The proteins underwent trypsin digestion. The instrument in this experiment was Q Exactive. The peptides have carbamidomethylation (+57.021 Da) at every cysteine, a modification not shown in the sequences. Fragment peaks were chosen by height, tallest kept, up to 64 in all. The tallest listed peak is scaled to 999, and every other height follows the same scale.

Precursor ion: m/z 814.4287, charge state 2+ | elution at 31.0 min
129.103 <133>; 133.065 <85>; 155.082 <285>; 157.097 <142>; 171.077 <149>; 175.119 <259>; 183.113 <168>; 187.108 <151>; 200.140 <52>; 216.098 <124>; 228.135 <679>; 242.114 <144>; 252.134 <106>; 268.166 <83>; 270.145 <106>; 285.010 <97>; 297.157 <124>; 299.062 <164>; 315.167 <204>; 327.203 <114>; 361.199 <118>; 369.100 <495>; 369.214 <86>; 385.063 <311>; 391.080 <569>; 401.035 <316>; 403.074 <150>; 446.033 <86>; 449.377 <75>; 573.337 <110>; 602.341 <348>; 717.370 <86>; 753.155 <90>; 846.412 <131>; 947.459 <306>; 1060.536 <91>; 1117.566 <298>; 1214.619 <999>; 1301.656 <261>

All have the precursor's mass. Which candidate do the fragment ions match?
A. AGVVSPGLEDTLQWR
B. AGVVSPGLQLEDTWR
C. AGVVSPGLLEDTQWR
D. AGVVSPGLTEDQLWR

Option D. Matched b and y fragment ions: 10 for A, 9 for B, 9 for C and 12 for D.

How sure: 0.99
Peak identities: [(1214.619, "y10+"), (228.135, "b3+"), (602.341, "y4+"), (947.459, "y7+"), (1117.566, "y9+"), (155.082, "internal-PG"), (1301.656, "y11+"), (175.119, "y1+"), (187.108, "internal-VS"), (242.114, "internal-SPG"), (157.097, "internal-GV"), (129.103, "internal-GV-CO"), (846.412, "y6+"), (361.199, "y2+"), (327.203, "b4+"), (1060.536, "y8+"), (717.370, "y5+"), (369.214, "internal-PGLT"), (268.166, "internal-PGL"), (200.140, "a3+")]